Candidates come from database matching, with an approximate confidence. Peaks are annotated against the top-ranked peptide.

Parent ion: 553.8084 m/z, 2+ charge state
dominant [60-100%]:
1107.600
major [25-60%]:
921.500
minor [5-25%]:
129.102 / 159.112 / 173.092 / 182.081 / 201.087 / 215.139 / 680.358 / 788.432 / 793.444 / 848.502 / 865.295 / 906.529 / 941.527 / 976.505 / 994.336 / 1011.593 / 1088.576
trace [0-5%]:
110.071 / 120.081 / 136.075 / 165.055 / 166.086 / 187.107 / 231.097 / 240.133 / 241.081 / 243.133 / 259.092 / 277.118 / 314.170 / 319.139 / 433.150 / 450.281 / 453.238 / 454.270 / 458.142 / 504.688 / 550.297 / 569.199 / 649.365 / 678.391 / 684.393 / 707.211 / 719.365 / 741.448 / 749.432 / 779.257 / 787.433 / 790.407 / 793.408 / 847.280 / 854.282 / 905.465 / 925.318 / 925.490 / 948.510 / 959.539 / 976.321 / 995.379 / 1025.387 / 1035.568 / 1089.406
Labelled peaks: 166.086 (y1), 680.358 (y5), 793.444 (y6), 906.529 (y7), 1035.568 (y8), 201.087 (b2), 314.170 (b3), 684.393 (b6), 941.527 (b8), 277.118 (y2-H2O), 173.092 (a2), 120.081 (imm(F))
ID: AEILKEKEF - 99%
Modified residues: none; Mass error: +0.3 ppm; Matched intensity: 18%; Cleavages seen: 6 of 8; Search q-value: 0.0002; Measured neutral mass: 1105.602 Da; Order not fixed by the main ion series: K5-E6, K7-E8

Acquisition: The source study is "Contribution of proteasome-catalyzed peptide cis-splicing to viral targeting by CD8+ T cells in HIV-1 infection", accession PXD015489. Species: Homo sapiens. Sample conditions: strain: C8166; material: T cell line cells; treatment: HIV-1 IIIB infection; extract: HLA class I-bound peptides (W6/32 immunoprecipitation). The peptides were not produced by a protease digestion step. Instrument used: Orbitrap Fusion Lumos.